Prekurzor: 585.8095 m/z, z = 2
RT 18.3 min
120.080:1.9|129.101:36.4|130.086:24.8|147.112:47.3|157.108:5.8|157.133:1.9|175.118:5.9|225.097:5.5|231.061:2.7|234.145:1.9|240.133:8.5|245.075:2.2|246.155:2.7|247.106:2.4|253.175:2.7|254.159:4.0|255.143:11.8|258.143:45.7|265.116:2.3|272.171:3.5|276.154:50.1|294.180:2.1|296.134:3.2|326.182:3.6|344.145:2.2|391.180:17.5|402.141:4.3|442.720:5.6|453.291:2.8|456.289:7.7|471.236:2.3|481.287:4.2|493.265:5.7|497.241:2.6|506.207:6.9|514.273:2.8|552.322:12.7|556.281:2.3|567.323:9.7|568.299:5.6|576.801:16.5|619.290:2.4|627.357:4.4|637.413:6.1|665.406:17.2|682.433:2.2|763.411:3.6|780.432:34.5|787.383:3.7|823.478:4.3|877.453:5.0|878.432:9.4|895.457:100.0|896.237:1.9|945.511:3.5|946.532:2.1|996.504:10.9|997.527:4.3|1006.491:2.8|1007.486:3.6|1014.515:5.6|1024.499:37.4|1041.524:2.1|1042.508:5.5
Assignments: 895.457 is b8, 276.154 is y2, 147.112 is y1, 258.143 is y2-H2O, 1024.499 is b9, 129.101 is y1-H2O, 780.432 is b7, 130.086 is y1-NH3, 391.180 is y3, 665.406 is b6, 576.801 is precursor-H2O++, 552.322 is b5, 996.504 is a9, 878.432 is b8-NH3, 506.207 is y4, 637.413 is a6, 877.453 is b8-H2O, 481.287 is b4, 254.159 is b2, 763.411 is b7-NH3, 453.291 is a4, 1006.491 is b9-H2O, 231.061 is internal DD, 619.290 is y5, 344.145 is internal IDD, 245.075 is internal DE
Matches:
1) RPNLAIDDEK 0.99
Error: +0.3 ppm | Source protein: DIOX_N domain-containing protein (lin-40, O61907) | Location: 791-800 | Neutral mass: 1169.604 Da

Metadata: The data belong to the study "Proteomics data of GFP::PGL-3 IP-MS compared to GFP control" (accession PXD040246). Organism: Caenorhabditis elegans. The proteins had been digested by trypsin. Tandem mass spectra were obtained on Orbitrap Exploris 480 by means of HCD fragmentation.